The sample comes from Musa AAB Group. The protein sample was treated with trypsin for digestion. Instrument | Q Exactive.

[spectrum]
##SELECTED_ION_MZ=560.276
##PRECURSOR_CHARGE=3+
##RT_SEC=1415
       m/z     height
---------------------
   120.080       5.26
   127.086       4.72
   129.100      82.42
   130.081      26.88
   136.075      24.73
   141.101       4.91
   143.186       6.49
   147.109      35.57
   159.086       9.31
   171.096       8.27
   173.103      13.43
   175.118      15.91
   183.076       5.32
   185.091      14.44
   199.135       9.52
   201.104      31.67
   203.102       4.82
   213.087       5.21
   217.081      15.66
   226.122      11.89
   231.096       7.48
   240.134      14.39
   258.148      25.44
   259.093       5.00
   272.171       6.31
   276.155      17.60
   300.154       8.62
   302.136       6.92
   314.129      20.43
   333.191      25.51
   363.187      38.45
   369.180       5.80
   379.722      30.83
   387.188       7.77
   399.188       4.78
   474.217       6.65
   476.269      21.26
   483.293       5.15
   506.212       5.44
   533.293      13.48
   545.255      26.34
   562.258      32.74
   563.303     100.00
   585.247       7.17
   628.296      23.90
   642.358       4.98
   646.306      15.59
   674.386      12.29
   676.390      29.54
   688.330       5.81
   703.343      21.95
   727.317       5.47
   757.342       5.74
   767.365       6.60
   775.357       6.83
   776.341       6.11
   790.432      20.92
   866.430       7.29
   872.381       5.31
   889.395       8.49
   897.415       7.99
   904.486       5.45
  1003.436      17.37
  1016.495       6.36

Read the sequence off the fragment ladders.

Precursor: m/z 560.276; charge: 3+; neutral mass: 1677.806 Da.

From a start of water plus a proton (19.018), the y ions read from the C-terminal end:
y2 276.155: +257.137 = maybe E + K, or R + T; order not shown
y3 363.187: +87.032 = S
y4 476.269: +113.082 = L/I
y5 563.303: +87.034 = S
y6 676.390: +113.087 = L/I
y7 790.432: +114.042 = N
y8 904.486: +114.054 = N
Remaining mass between the last y ion and MH+: 774.33 = residues not identified by this step

With a proton (1.007) as the starting point, the b ladder from the N-terminus reads:
b2 258.148: +257.141 = maybe E + K, or R + T; order not shown
b3 387.188: +129.040 = E
b4 474.217: +87.029 = S
b5 545.255: +71.038 = A
b6 646.306: +101.051 = T
b7 775.357: +129.051 = E
b8 889.395: +114.038 = N
b9 1003.436: +114.041 = N

From these steps alone: (257.141 Da)ESATENNLSLS(257.137 Da). Read L as L or I.

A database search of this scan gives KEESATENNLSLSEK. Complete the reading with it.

Gap 257.141 -> KE (257.138)
Gap 257.137 -> EK (257.138)
Its calculated mass is 1677.806 Da, and the precursor gives 1677.806.

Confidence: 0.99
Ions assigned: 185.091: b3-H2O(2+), 203.102: int TE-CO, 213.087: int TE-H2O, 217.081: int ES, 231.096: int TE, 240.134: b2-H2O, 258.148: b2, 259.093: int EE, 276.155: y2, 302.136: int ATE, 363.187: y3, 369.180: b3-H2O, 387.188: b3, 474.217: b4, 476.269: y4, 545.255: b5, 563.303: y5, 628.296: b6-H2O, 646.306: b6, 676.390: y6, 757.342: b7-H2O, 775.357: b7, 790.432: y7, 889.395: b8, 904.486: y8, 1003.436: b9, 1016.495: y9-NH3